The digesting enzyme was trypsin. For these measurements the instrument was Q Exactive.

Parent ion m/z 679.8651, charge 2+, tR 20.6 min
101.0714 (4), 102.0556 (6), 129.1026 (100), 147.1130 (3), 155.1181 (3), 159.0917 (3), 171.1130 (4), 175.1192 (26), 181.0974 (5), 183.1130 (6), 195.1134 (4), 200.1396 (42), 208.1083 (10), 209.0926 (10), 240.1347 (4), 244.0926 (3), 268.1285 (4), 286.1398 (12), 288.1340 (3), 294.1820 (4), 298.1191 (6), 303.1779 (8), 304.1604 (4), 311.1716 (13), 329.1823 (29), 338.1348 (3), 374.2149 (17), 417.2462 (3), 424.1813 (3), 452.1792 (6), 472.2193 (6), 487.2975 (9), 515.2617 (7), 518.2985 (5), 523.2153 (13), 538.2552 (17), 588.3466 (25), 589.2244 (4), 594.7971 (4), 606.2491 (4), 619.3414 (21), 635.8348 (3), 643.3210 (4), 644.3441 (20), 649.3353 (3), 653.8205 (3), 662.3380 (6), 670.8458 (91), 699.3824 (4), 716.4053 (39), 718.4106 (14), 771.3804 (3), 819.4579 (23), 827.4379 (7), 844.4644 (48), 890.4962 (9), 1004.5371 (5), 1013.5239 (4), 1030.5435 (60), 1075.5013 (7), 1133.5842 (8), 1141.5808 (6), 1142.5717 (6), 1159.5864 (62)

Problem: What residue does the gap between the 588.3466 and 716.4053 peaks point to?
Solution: The interval measures 128.0587 and matches glutamine (Q), residue mass 128.0586.

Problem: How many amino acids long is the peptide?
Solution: Length: 11 residues.

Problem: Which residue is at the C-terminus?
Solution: Arginine [R].

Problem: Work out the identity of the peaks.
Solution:
imm. Q: 101.0714
imm. E: 102.0556
imm. W: 159.0917
y1: 175.1192
b2-NH3: 183.1130
b2: 200.1396
y2: 303.1779
b3-H2O: 311.1716
b3: 329.1823
y3: 374.2149
y4: 487.2975
b4: 515.2617
y5: 588.3466
y10-NH3^2: 635.8348
b5: 643.3210
y10^2: 644.3441
y6-NH3: 699.3824
y6: 716.4053
b6: 771.3804
y7-NH3: 827.4379
y7: 844.4644
y8-NH3: 1013.5239
y8: 1030.5435
y9-H2O: 1141.5808
y9-H2O+i: 1142.5717
y9: 1159.5864

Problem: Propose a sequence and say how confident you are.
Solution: {"AKEWQQTLAQR": 0.99}
Another precursor seems to contribute: QPENATVTTIER (2+), giving y2 304.1604, y3 417.2462, y4 518.2985, y5 619.3414, y6 718.4106, y7 819.4579, y8 890.4962, y9 1004.5371, y10 1133.5842